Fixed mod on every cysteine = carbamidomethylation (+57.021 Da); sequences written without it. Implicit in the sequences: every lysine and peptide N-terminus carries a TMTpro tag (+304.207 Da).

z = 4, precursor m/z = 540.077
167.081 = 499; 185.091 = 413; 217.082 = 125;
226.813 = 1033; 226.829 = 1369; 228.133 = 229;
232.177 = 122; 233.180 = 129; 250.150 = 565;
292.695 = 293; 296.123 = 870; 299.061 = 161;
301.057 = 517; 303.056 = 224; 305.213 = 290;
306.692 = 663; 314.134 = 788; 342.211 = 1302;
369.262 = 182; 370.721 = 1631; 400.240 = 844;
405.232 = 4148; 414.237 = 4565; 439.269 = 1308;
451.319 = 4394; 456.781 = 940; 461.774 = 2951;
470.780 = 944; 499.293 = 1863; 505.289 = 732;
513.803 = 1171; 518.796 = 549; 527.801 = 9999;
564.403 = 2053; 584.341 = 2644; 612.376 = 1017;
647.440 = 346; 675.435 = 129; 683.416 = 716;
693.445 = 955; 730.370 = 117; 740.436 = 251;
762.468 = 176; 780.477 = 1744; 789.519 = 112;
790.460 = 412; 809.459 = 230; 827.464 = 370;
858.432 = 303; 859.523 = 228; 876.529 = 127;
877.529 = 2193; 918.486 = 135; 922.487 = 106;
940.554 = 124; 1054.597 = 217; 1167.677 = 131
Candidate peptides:
1. GHIAGSINLLPSEIK - firm
Calculated monoisotopic mass: 2156.2814 Da | Bonds covered: 13 of 14 | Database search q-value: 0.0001 | Measured neutral mass: 2156.279 Da
Peaks accounted for: y1 at 451.319 | y2 at 564.403 | y3 at 693.445 | y4 at 780.477 | y5 at 877.529 | y5^2 at 439.269 | b2 at 499.293 | b2^2 at 250.150 | b3 at 612.376 | b3^2 at 306.692 | b4 at 683.416 | b4^2 at 342.211 | b5 at 740.436 | b5^2 at 370.721 | b6 at 827.464 | b6^2 at 414.237 | b7 at 940.554 | b7^2 at 470.780 | b8 at 1054.597 | b8^2 at 527.801 | b9 at 1167.677 | b9^2 at 584.341 | y3-18 at 675.435 | y4-18 at 762.468 | y5-18 at 859.523 | b6-18 at 809.459 | b6-18^2 at 405.232 | b7-18^2 at 461.774 | b8-18^2 at 518.796 | internal-PS-18 at 167.081 | internal-PS at 185.091 | internal-SE at 217.082 | internal-IN at 228.133 | internal-PSE-18 at 296.123 | internal-PSE at 314.134 | tag ion at 305.213

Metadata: Digestion of the proteins employed trypsin. Instrument | Orbitrap Fusion Lumos.